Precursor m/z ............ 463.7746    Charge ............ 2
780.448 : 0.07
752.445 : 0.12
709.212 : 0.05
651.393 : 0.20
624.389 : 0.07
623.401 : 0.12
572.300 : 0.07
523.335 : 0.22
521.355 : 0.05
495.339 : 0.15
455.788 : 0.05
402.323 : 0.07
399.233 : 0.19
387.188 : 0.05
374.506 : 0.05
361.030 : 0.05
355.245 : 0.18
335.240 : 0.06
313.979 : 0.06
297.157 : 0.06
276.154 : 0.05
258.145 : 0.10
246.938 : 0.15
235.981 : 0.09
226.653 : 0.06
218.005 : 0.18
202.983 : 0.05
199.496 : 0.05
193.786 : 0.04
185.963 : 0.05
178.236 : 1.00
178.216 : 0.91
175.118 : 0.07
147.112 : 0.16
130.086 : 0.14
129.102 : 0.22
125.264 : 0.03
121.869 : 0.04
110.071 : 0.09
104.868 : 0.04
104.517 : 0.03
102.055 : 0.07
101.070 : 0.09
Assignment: RVVPAQEK (98%)
Monoisotopic mass: 925.5345 Da | Precursor mass error: +0.1 ppm | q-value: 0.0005 | Peptide ends: one end was not made by the enzyme | Stretches of unproven order: R1-V3
Fragment assignments: immonium Q = 101.070 | immonium E = 102.055 | y1-H2O = 129.102 | y1-NH3 = 130.086 | y1 = 147.112 | b4++ = 226.653 | y2-H2O = 258.145 | y2 = 276.154 | int(PAQ) = 297.157 | b3 = 355.245 | y3-NH3 = 387.188 | a5 = 495.339 | b5 = 523.335 | y5 = 572.300 | a6 = 623.401 | b6 = 651.393 | a7 = 752.445 | b7 = 780.448

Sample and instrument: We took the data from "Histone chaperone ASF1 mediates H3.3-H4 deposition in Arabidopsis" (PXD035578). The sample was taken from Arabidopsis thaliana. The proteins were cleaved with trypsin. Fragmentation method: HCD.